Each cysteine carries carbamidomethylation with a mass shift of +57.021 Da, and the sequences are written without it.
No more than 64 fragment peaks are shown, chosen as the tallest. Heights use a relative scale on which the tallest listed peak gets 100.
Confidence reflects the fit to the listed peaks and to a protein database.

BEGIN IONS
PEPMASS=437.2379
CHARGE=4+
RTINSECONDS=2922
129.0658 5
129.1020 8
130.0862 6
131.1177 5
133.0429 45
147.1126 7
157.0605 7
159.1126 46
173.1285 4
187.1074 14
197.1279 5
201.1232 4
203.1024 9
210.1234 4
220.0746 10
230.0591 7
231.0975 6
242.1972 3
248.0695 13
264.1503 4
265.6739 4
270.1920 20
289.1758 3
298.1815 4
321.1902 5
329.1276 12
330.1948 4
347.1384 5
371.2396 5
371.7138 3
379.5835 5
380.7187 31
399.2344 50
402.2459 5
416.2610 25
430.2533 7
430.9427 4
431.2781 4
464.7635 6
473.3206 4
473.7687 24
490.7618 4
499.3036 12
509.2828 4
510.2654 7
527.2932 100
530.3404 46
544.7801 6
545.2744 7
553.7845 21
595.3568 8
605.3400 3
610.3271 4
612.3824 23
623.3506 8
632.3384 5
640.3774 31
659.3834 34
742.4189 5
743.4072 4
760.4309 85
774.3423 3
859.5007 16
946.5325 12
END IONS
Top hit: RLEQLCSVTEGARVK
Chance of being right: 99%
Mods: only the fixed ones; Theoretical neutral mass: 1744.9254 Da; Precursor mass error: -1.7 ppm; Explained intensity: 88%; Source protein: Coatomer subunit alpha (LOC113495443, A0A7E5VNQ1); Position in protein: 522-536; Species: Trichoplusia ni; Precursor neutral mass: 1744.922 Da; Stretches of unproven order: R1-L2, A12-V14
Marked peaks: 129.07 GA internal | 129.10 y1-H2O | 130.09 y1-NH3 | 133.04 C(cam) immonium | 147.11 y1 | 159.11 SV-CO internal | 173.13 VT-CO internal | 187.11 SV internal | 201.12 VT internal | 203.10 TE-CO internal | 220.07 CS-CO internal | 230.06 CS-H2O internal | 231.10 TE internal | 242.20 a2 | 248.07 CS internal | 264.15 b4++ | 265.67 y5++ | 270.19 b2 | 321.19 y6-H2O++ | 329.13 CSV-H2O internal | 330.19 y6++ | 347.14 CSV internal | 371.24 a3 | 371.71 y7-H2O++ | 380.72 y7++ | 399.23 b3 | 430.25 y8++ | 464.76 y9-H2O++ | 473.32 y4 | 473.77 y9++ | 509.28 b4-H2O | 510.27 b4-NH3 | 527.29 b4 | 530.34 y5 | 544.78 y10-H2O++ | 545.27 y10-NH3++ | 553.78 y10++ | 610.33 y11++ | 612.38 a5 | 623.35 b5-NH3 | 640.38 b5 | 659.38 y6 | 742.42 y7-H2O | 743.41 y7-NH3 | 760.43 y7 | 859.50 y8 | 946.53 y9

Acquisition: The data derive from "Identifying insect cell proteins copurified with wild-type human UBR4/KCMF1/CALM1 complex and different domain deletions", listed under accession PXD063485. This sample is of Trichoplusia ni origin. The sample was digested using trypsin. Spectra from Orbitrap Exploris 480, fragmentation method HCD.